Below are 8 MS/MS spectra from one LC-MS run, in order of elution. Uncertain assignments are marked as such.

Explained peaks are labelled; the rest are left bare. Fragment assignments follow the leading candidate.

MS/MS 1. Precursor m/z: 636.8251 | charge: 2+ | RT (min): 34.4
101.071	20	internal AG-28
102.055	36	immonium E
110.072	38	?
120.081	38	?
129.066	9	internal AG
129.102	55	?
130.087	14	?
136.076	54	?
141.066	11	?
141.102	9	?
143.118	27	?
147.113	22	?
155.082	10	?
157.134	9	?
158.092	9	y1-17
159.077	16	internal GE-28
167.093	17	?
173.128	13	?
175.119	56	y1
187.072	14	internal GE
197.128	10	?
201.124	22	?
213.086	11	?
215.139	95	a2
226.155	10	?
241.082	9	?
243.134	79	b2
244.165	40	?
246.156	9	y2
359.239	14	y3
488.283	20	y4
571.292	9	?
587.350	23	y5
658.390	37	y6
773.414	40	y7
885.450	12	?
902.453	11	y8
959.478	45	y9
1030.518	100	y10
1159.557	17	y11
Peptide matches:
1. IEAGEDAVEIAR | confident
Formula: C53H89N15O21 | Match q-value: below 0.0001 | Neutral mass: 1271.636 Da

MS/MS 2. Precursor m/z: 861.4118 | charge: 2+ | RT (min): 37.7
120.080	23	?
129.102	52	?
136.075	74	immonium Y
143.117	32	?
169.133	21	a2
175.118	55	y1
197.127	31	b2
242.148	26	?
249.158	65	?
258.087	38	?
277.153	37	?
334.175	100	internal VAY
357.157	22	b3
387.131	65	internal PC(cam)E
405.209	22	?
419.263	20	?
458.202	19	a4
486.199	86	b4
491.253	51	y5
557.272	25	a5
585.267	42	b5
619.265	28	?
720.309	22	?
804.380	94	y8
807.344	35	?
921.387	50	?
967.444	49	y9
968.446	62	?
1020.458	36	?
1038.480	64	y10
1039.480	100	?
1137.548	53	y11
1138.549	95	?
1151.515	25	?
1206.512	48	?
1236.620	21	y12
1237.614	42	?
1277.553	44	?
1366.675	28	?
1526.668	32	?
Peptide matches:
1. VPC(cam)EVVAYPTDTSGAR | confident
Formula: C73H116N20O26S | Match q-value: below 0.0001 | Neutral mass: 1720.809 Da

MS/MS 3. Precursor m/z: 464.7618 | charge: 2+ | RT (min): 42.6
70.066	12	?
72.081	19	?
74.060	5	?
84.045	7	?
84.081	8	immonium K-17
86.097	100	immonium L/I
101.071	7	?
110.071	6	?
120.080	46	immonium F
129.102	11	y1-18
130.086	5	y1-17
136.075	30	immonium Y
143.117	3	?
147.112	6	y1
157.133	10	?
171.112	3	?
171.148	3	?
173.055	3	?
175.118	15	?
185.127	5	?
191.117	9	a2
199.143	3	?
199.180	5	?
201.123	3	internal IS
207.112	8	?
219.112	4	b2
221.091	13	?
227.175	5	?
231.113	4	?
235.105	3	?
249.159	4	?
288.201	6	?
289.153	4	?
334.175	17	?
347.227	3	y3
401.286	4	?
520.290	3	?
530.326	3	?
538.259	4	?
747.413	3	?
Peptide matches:
1. FASYISLK | likely
Neutral mass: 927.509 Da

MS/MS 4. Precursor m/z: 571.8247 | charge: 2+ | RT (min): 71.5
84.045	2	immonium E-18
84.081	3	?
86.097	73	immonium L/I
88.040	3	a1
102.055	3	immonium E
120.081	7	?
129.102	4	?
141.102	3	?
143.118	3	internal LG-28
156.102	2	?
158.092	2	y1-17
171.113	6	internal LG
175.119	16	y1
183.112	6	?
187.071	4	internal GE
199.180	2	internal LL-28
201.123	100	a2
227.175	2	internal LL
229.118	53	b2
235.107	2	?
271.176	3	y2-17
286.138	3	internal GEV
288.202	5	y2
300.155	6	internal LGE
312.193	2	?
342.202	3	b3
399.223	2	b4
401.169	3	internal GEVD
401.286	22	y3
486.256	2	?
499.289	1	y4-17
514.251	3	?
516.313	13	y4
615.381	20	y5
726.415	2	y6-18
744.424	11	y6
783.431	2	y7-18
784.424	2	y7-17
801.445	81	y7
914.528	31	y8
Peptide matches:
1. DLLGEVDILR | confident
Formula: C50H87N13O17 | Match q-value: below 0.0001 | Neutral mass: 1141.635 Da

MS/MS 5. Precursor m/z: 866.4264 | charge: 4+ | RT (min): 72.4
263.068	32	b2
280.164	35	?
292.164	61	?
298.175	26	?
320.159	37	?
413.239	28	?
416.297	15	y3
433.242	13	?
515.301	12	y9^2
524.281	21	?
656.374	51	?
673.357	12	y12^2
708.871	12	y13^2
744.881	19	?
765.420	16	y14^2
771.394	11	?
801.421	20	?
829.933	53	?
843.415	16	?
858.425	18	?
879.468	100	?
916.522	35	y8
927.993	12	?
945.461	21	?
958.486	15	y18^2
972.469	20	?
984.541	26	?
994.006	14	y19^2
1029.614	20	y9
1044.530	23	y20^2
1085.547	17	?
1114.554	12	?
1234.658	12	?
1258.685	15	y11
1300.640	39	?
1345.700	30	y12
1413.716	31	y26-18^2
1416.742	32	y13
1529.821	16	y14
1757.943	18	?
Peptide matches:
1. M(ox)DGPDSLTDKWITAGDDVLASNDLGTNLDKLR | probable
Formula: C146H236N40O55S | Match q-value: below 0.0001 | Neutral mass: 3461.676 Da

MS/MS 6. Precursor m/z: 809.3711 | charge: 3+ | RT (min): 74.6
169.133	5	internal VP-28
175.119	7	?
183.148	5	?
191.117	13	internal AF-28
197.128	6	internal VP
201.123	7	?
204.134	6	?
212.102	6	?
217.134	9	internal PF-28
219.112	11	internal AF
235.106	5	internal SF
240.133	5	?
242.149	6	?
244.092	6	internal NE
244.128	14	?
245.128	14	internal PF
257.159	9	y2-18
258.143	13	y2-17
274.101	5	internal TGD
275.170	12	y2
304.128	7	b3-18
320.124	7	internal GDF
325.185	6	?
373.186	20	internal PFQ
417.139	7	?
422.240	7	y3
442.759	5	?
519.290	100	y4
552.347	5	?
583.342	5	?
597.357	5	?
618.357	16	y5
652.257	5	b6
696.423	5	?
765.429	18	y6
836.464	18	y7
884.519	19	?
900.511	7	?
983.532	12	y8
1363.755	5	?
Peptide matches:
1. SSFSNEQTGDFDGAFAFVPFQK | probable
Formula: C111H152N26O36 | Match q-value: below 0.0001 | Neutral mass: 2425.091 Da

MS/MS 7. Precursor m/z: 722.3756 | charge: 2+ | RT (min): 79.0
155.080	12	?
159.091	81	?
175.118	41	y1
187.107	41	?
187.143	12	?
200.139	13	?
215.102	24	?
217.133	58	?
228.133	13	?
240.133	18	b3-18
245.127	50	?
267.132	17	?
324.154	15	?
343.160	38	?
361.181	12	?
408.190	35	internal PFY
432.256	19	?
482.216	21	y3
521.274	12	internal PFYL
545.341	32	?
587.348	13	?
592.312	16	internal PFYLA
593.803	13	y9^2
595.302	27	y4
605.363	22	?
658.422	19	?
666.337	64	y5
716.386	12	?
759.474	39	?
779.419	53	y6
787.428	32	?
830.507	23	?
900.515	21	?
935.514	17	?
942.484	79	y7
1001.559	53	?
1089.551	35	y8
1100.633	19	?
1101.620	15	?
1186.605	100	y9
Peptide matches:
1. ASVPFYLAIFC(cam)R | confident
Formula: C69H102N16O16S | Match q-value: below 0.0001 | Neutral mass: 1442.737 Da
Looks chimeric with: EAAEM(ox)ILADDNFATIISAVR (3+), giving 432.256 y4, 545.341 y5, 658.422 y6, 759.474 y7, 830.507 y8

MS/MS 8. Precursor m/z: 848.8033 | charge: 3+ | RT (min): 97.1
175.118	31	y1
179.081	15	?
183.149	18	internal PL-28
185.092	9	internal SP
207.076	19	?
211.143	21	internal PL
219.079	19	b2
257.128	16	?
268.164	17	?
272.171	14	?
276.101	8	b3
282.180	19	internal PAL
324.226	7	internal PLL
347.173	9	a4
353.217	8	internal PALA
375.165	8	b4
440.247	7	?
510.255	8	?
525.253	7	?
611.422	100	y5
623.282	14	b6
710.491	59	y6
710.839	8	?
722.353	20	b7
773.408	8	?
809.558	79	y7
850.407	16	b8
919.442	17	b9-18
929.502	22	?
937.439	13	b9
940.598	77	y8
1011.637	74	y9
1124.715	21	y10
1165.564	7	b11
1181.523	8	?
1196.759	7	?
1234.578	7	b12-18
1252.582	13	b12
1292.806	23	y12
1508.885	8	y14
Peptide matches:
1. M(ox)AGVTFVQSVESPALAMVVPLLLR | confident
Formula: C115H194N28O32S2 | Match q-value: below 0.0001 | Neutral mass: 2543.388 Da

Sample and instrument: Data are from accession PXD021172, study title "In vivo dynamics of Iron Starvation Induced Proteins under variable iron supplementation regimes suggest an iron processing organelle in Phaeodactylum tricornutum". The sample was obtained from Phaeodactylum tricornutum. Digested with trypsin. The spectra were recorded on Q Exactive Plus.